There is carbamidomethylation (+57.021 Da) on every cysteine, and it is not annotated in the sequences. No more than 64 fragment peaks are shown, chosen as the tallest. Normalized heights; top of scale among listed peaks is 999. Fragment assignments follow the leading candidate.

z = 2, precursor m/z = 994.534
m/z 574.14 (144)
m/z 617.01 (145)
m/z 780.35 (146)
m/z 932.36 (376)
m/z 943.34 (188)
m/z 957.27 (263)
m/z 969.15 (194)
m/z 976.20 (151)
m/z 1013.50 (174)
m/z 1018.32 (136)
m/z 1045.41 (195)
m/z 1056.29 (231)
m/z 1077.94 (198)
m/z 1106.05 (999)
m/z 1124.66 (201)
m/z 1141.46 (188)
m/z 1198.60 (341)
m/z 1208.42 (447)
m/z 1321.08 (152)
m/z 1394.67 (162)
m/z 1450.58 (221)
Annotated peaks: y5 (617.01) | y8 +SDL (932.36) | y9 +L (1045.41) | y10 +Y (1208.42) | y12 +EL (1450.58) | b7 (780.35) | b8 +Y (943.34)
Best candidate: LPDLVELYLSDLNLENK
P(correct): 0.90
Other candidates: none found
Calculated monoisotopic mass: 1987.0514 Da
Source protein: Os05g0543200 protein (Os05g0543200, Q0DGA7)
Location: 354-370
Protein's organism: Oryza sativa
Neutral mass: 1987.053 Da

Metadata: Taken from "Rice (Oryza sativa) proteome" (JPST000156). Taxon: Oryza sativa. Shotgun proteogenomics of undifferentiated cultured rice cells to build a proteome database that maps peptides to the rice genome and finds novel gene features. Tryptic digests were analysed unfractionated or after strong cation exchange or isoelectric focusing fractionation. Experimental condition: material: undifferentiated cultured cells; extract: tryptic digest. Proteins were subjected to digestion with trypsin. What were the spectra measured on? LTQ Orbitrap. MS2 resolution: low (0.5 m/z tolerance).